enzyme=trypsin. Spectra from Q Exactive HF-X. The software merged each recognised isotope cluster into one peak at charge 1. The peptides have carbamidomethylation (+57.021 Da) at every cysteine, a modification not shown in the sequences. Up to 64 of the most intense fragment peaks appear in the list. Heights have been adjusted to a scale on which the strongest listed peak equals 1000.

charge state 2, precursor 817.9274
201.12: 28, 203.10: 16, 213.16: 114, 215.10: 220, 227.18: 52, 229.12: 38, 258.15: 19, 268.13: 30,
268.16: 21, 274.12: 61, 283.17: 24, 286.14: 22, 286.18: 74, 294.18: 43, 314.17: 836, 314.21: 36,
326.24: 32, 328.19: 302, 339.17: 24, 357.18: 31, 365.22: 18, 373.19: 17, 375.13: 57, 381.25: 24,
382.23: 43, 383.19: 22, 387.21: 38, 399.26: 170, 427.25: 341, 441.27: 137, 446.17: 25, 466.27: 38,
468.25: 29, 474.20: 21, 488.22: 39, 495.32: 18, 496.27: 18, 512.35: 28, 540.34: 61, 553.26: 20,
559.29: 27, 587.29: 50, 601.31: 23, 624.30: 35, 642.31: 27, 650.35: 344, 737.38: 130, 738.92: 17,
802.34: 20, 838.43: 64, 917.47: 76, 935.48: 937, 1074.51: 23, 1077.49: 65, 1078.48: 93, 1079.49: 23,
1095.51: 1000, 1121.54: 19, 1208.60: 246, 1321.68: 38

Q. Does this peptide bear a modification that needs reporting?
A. Negative.

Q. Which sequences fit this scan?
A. VDVLICPTSPSTAFK [confident, 99%]

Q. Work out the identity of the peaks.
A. VL internal (213.16); b2+ (215.10); LI internal (227.18); IC internal (274.12); a3+ (286.18); y2+ (294.18); b3+ (314.17); VLI internal (326.24); DVL internal (328.19); PSTA internal (357.18); y3+ (365.22); PTSP internal (383.19); LIC internal (387.21); a4+ (399.26); b4+ (427.25); DVLI internal (441.27); y4+ (466.27); y9++ (468.25); b5+ (540.34); y6+ (650.35); y7+ (737.38); y8+ (838.43); y9-H2O+ (917.47); y9+ (935.48); y10-H2O+ (1077.49); y10-NH3+ (1078.48); y10+ (1095.51); y11+ (1208.60); y12+ (1321.68)

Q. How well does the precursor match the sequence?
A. Calculation gives m/z 817.9265, hence an error of +1.0 ppm.

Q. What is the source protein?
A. Glutamyl-tRNA(Gln) amidotransferase subunit A (gatA, B1XJG8, Picosynechococcus sp.), residues 395 to 409.

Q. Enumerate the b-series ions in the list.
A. b2, b3, b4 and b5.

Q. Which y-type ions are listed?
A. y2, y3, y4, y6, y7, y8, y9, y10, y11 and y12.